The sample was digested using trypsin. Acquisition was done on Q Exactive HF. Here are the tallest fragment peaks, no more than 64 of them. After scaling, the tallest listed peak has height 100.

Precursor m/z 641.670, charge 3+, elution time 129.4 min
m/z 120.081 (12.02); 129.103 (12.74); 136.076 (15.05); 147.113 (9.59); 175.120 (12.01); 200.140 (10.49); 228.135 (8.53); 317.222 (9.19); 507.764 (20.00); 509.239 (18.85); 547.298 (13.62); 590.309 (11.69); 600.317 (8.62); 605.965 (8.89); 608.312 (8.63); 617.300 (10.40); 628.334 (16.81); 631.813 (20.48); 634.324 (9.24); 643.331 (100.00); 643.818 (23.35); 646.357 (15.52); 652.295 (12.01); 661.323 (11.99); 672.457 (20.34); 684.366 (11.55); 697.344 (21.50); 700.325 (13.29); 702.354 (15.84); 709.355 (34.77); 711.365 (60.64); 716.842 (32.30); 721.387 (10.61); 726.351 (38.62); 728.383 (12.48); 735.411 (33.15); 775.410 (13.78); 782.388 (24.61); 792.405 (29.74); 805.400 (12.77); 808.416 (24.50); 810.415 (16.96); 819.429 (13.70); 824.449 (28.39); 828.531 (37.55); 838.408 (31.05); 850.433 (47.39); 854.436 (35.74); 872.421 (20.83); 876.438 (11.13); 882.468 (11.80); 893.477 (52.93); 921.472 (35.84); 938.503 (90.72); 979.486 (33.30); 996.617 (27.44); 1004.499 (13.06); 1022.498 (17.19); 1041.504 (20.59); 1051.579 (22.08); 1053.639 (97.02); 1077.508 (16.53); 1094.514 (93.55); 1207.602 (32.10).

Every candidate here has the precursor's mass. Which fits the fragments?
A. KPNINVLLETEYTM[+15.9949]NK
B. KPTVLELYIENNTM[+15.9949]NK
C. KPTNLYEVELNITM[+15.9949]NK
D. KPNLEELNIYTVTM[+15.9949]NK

Answer: D

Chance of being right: 0.99
Peaks accounted for: 129.103 y1-H2O | 136.076 Y immonium | 147.113 y1 | 509.239 y4 | 608.312 y5 | 709.355 y6 | 711.365 b6 | 792.405 y13++ | 808.416 y7-CH4SO | 824.449 b7 | 872.421 y7 | 921.472 b8-NH3 | 938.503 b8 | 1051.579 b9
Probably co-isolated: AGTQIENIDEDFRDGLK/3 at m/z 640.98, with 735.411 y6 | 979.486 y8 | 1094.514 y9 | 1207.602 y10